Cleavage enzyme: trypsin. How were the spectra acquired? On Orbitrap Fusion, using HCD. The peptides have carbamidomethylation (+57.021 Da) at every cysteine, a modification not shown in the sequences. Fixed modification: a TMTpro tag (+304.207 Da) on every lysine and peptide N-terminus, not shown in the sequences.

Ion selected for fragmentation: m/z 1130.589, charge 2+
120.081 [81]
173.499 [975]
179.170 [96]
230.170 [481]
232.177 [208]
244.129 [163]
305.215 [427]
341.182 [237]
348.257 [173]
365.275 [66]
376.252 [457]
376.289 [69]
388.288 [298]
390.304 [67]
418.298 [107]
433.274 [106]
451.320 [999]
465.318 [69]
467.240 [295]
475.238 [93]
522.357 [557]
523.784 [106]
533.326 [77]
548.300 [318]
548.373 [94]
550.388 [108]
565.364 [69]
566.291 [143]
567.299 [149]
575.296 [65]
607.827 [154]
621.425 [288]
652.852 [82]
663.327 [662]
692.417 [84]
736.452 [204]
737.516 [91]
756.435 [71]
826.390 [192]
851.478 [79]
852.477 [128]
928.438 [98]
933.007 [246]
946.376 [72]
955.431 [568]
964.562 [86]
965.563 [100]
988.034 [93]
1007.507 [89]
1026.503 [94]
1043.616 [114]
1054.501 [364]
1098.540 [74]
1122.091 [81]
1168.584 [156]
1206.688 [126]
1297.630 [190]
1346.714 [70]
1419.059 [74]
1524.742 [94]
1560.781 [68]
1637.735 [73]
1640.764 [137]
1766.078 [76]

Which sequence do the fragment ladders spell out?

The precursor sits at m/z 1130.589 with charge 2+, so the neutral mass is 2259.163 Da.

y ladder (C-terminus first), start = water + proton (19.018):
y1 451.320: +432.302 = K(+304.21)
y2 522.357: +71.037 = A
y3 621.425: +99.068 = V
y4 736.452: +115.027 = D
y5 851.478: +115.026 = D
y6 964.562: +113.084 = L/I
y8 1206.688: +242.126 = a gap (could be E + L/I, in either order)
MH+ exceeds the last y ion by 1053.48, corresponding to a gap (residues unknown)

Take a proton (1.007) as the start and read the b series from the N-terminus:
b1 376.252: +375.245 = A with the terminal +304.21
b2 433.274: +57.022 = G
b3 548.300: +115.026 = D
b4 663.327: +115.027 = D
b5 826.390: +163.063 = Y
b6 955.431: +129.041 = E
b7 1054.501: +99.070 = V
b? 1524.742: +470.241 = a gap (residues unknown)

Combined: AGDDYEV{242.126}LDDVAK. These steps give only the mass of each gap. L is written for L/I.

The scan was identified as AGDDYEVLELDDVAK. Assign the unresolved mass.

The gap of 242.126 is LE, calculated 242.127.
The peptide's calculated mass is 2259.177 Da.

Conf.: 0.99
Peak labels:
305.215: whole tag
348.257: a(1)
376.252: b(1)
433.274: b(2)
451.320: y(1)
522.357: y(2)
548.300: b(3)
621.425: y(3)
663.327: b(4)
736.452: y(4)
826.390: b(5)
851.478: y(5)
955.431: b(6)
964.562: y(6)
965.563: y(6) M+1
1026.503: a(7)
1054.501: b(7)
1122.091: parent-NH3++
1206.688: y(8)
1524.742: b(11)